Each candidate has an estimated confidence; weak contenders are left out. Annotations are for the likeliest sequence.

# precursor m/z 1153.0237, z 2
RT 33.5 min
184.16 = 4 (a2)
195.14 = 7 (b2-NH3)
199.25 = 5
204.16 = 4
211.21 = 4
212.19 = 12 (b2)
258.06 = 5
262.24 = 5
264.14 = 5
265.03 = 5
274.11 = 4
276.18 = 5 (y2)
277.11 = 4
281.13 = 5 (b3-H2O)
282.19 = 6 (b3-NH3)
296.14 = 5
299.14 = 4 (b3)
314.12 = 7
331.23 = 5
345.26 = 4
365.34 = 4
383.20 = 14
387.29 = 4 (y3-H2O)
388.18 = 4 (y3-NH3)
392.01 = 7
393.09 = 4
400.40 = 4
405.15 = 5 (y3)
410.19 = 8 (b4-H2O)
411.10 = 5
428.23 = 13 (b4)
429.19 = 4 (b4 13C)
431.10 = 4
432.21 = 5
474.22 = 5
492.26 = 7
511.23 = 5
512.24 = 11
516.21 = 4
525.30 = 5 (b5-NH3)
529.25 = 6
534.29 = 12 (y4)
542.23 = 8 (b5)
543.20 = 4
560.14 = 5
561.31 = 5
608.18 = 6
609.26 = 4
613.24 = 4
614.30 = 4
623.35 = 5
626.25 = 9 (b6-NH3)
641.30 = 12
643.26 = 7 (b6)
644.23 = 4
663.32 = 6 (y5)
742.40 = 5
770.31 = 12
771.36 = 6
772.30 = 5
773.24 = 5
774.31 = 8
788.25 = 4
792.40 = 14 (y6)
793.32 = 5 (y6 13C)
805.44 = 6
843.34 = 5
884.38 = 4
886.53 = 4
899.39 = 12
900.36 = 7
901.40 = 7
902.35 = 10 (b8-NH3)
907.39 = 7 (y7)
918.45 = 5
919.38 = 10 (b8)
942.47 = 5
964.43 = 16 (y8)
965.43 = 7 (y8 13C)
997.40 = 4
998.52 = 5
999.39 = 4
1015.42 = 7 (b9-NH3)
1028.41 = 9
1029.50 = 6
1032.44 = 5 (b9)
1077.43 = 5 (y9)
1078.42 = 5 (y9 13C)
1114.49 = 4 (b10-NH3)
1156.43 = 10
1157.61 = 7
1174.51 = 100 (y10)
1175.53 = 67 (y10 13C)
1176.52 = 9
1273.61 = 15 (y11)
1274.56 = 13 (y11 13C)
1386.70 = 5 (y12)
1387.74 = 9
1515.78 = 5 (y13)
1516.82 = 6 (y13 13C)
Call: NPSENTFELVPLGDEEEEEK
Match confidence: confident
PTMs: none
Chemical formula: C98H149N23O41
Calculated monoisotopic mass: 2304.0281 Da
Bonds covered: 17 of 19
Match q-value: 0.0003
Protein: Proteinase-activated receptor 1 (F2r, P30558)

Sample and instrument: Sampled organism(s): Mus musculus. Sample details: material: pancreatic cancer cells; genotype: wild type (parental); extract: cell surface biotinylation enrichment. Peptides were produced with trypsin as the protease. Which instrument and fragmentation? Orbitrap Fusion Lumos and HCD. Low-resolution MS/MS; allow 0.5 m/z on fragment masses.